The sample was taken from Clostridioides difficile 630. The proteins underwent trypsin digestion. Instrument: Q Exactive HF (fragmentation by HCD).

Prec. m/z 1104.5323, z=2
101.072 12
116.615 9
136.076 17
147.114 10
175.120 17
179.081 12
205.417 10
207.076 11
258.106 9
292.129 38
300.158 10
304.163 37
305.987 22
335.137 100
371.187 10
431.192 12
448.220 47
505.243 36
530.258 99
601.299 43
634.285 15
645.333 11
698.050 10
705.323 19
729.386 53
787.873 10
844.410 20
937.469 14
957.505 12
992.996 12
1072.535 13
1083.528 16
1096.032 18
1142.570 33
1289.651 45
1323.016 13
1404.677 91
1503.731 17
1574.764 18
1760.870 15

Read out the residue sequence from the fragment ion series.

Precursor: m/z 1104.5323; charge: 2+; neutral mass: 2207.050 Da.

With water plus a proton (19.018) as the starting point, the y ladder from the C-terminus reads:
y1 175.120: +156.102 = R
y2 304.163: +129.043 = E
y4 530.258: +226.095 = a gap that could be E + P
y5 601.299: +71.041 = A
y6 729.386: +128.087 = K
y7 844.410: +115.024 = D
y8 957.505: +113.095 = L/I
y10 1142.570: +185.065 = a gap that could be A + N, or G + Q
y11 1289.651: +147.081 = F
y12 1404.677: +115.026 = D
y13 1503.731: +99.054 = V
y14 1574.764: +71.033 = A
How far from the last y ion to MH+? 633.29 = a gap, not read here

Beginning at a proton (1.007), read the b ions from the N-terminus:
b1 207.076: +206.069 = Y with the terminal +43.01
b2 335.137: +128.061 = Q
b3 448.220: +113.083 = L/I
b4 505.243: +57.023 = G
b5 634.285: +129.042 = E
b6 705.323: +71.038 = A

Sequence with mass gaps: [+43.0058]-YQLGEAVDF<185.065>LDKA<226.095>ER. L = Leu or Ile.

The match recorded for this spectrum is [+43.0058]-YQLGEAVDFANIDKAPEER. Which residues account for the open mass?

Gap 185.065 -> AN (185.080)
Gap 226.095 -> PE (226.095)
The whole peptide comes to 2207.049 Da, against 2207.050 measured.

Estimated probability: 0.90
Peaks accounted for: Q immonium at 101.072, Y immonium at 136.076, y1 at 175.120, a1 at 179.081, b1 at 207.076, int LGE at 300.158, y2 at 304.163, b2 at 335.137, b3-NH3 at 431.192, b3 at 448.220, b4 at 505.243, y4 at 530.258, y5 at 601.299, b5 at 634.285, y11(2+) at 645.333, b6 at 705.323, y6 at 729.386, y7 at 844.410, y17(2+) at 937.469, y8 at 957.505, y18-NH3(2+) at 992.996, prec-NH3(2+) at 1096.032, y10 at 1142.570, y11 at 1289.651, y12 at 1404.677, y13 at 1503.731, y14 at 1574.764, y16 at 1760.870